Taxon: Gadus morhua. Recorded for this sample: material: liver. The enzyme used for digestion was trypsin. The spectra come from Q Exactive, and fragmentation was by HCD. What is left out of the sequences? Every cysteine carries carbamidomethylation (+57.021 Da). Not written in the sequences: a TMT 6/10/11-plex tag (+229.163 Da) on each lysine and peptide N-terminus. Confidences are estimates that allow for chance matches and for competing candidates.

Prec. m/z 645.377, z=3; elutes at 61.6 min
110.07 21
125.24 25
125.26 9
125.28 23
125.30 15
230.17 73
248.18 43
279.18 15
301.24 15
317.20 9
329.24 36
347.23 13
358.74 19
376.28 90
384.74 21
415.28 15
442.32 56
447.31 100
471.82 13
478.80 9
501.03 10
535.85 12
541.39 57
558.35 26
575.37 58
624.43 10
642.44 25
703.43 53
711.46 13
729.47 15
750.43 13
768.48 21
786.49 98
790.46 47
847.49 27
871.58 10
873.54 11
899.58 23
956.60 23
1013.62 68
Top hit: VLVTSGLGGMSGAQAK
Match probability: 99%
Elemental formula: C78[13C]8H150N20[15N]2O25S; Calculated mass: 1933.1072 Da; Cleavages seen: 14 of 15; Organism: Gadus morhua; Observed mass: 1933.109 Da
Annotation: 376.28 (y1), 447.31 (y2), 575.37 (y3), 703.43 (y5), 790.46 (y6), 329.24 (b1), 442.32 (b2), 541.39 (b3), 642.44 (b4), 729.47 (b5), 786.49 (b6), 899.58 (b7), 956.60 (b8), 1013.62 (b9), 558.35 (y3-NH3), 624.43 (b4-H2O), 711.46 (b5-H2O), 768.48 (b6-H2O), 301.24 (a1), 871.58 (a7), 230.17 (tag ion)